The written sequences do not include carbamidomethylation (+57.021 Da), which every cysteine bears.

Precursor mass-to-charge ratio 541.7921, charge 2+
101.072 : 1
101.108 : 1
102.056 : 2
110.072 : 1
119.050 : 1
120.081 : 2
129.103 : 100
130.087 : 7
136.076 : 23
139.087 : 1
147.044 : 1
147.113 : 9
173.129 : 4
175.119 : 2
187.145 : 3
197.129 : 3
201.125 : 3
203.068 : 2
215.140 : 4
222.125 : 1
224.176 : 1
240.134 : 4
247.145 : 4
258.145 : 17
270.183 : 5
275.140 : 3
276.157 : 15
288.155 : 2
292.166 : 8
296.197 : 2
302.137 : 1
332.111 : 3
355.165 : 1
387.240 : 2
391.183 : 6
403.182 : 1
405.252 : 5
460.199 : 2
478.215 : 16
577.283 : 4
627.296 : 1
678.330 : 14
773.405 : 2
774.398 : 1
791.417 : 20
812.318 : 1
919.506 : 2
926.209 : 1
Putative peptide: YKLTVSDEK, probability 99%
Molecular formula: C48H79N11O17
Monoisotopic mass: 1081.5655 Da
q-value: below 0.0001
Source protein: Large ribosomal subunit protein bL34 (rpmH, A0A0B7GSJ0)
Ions assigned: imm K 101.108, imm E 102.056, y1-H2O 129.103, y1-NH3 130.087, imm Y 136.076, y1 147.113, internal TV-CO 173.129, internal LT-CO 187.145, internal LT-H2O 197.129, internal TV 201.125, internal SD 203.068, internal LT 215.140, y2-H2O 258.145, b2-NH3 275.140, y2 276.157, internal TVS 288.155, b2 292.166, internal VSD 302.137, internal SDE 332.111, b3-H2O 387.240, y3 391.183, internal TVSD 403.182, b3 405.252, y4 478.215, y5 577.283, y6 678.330, y7-H2O 773.405, y7 791.417, y8 919.506

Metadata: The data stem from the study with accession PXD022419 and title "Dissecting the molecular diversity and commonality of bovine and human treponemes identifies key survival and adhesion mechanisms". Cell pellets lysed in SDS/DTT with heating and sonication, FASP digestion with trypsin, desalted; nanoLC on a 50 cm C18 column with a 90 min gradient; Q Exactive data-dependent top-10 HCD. Enzyme used for proteolysis: trypsin. Tandem mass spectra were obtained on Q Exactive.